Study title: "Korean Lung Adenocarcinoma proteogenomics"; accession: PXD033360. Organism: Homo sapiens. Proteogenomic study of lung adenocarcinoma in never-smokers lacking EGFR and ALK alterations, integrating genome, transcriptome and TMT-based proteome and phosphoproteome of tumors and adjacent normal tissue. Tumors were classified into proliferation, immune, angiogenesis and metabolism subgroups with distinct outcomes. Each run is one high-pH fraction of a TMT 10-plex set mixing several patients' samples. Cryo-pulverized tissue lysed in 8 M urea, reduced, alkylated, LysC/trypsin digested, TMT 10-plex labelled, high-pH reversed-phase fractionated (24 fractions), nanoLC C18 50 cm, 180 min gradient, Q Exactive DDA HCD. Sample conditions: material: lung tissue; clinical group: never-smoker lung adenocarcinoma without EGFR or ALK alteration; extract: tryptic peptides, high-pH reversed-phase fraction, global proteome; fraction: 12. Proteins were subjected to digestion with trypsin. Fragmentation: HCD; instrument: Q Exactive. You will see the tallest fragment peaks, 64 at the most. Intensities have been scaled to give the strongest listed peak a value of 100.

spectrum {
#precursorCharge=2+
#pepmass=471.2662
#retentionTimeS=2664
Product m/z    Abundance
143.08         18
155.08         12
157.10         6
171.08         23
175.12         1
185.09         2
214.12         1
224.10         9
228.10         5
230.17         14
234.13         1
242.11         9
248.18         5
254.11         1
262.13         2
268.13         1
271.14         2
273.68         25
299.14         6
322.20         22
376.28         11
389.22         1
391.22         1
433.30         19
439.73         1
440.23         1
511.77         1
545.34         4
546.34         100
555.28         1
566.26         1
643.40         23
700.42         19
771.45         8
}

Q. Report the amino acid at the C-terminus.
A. Lysine, i.e. K.

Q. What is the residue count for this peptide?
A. Length: 7 residues.

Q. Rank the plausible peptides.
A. [Acetyl]-QPPGGSK[TMT6plex], probable

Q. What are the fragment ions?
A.
143.08  a(1)
171.08  b(1)
230.17  intact tag
268.13  b(2)
376.28  y(1)
566.26  b(6)
771.45  y(6)

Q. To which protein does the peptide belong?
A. Morphogenetic neuropeptide (P69208), residues 1 to 7.

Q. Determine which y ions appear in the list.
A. y1 and y6.

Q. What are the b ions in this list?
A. b1, b2 and b6.

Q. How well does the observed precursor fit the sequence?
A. The computed m/z is 471.2663; the error is therefore -0.3 ppm.